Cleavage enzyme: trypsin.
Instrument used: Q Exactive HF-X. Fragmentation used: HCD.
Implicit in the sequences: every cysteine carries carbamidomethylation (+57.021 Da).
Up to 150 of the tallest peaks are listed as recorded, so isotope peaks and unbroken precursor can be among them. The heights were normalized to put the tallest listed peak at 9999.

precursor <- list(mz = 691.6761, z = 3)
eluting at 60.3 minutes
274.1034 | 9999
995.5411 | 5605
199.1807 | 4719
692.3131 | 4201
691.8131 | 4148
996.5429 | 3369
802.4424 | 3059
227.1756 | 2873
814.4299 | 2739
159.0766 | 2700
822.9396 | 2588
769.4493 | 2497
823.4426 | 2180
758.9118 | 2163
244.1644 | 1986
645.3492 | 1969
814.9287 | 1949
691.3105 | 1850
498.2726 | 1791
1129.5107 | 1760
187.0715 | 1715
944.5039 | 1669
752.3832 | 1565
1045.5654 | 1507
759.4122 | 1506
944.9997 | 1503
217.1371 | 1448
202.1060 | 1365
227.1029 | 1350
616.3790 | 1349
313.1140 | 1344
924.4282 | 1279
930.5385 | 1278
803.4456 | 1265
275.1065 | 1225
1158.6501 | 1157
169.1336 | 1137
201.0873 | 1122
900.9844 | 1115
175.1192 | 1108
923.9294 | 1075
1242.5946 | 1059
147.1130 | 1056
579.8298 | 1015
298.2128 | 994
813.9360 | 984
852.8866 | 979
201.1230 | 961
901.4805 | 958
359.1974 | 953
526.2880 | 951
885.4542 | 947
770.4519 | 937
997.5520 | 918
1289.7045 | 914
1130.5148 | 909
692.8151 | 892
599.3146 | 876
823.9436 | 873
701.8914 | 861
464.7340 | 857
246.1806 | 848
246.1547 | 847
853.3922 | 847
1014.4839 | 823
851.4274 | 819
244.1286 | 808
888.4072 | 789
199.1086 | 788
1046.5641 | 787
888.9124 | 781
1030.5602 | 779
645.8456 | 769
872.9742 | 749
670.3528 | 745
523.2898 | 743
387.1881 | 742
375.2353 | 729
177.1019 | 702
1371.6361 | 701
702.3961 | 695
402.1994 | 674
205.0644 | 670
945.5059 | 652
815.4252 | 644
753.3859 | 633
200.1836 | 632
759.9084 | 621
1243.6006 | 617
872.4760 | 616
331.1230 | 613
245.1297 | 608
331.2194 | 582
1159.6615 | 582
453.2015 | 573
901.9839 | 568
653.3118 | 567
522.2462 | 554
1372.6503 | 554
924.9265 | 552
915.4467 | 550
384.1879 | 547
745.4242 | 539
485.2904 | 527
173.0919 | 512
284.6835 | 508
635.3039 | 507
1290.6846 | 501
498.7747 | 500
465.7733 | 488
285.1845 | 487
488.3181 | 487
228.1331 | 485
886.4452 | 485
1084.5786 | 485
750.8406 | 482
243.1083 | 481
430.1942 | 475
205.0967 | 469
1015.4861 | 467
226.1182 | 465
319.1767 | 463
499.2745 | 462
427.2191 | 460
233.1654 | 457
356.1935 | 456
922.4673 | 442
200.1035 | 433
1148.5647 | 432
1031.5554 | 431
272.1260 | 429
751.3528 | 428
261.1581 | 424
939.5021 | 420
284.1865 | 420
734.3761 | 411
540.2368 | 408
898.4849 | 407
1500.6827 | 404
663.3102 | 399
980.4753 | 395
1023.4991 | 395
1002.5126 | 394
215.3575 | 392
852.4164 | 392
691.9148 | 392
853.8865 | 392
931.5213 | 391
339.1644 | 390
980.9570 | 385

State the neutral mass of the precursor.
M = (m/z − 1.00728) × 3 = 2072.006 Da.

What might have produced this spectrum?
LLAAGFEELDESQATHDVK [0.99]

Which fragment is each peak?
199.1807  a(2)
227.1756  b(2)
498.2726  y(4)
1129.5107  y(10)
944.5039  b(9)
924.4282  y(17)²⁺ iso1
923.9294  y(17)²⁺
1242.5946  y(11)
147.1130  y(1)
298.2128  b(3)
852.8866  y(15)²⁺
1130.5148  y(10) iso1
599.3146  y(5)
246.1806  y(2)
853.3922  y(15)²⁺ iso1
1014.4839  y(9)
888.4072  y(16)²⁺
888.9124  y(16)²⁺ iso1
670.3528  y(6)
1371.6361  y(12)
945.5059  b(9) iso1
200.1836  a(2) iso1
1243.6006  y(11) iso1
1372.6503  y(12) iso1
924.9265  y(17)²⁺ iso2
750.8406  y(13)²⁺
1015.4861  y(9) iso1
499.2745  y(4) iso1
200.1035  int. AAG
1500.6827  y(13)
980.4753  y(18)²⁺
853.8865  y(15)²⁺ iso2

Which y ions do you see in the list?
y1, y2, y4, y5, y6, y9, y10, y11, y12, y13, y15, y16, y17 and y18.

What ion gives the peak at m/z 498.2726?
Assignment for m/z 498.2726: y(4), i.e. the last 4 residues (HDVK), charge 1+.

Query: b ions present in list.
b2, b3 and b9.

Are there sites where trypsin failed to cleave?
Count: 0.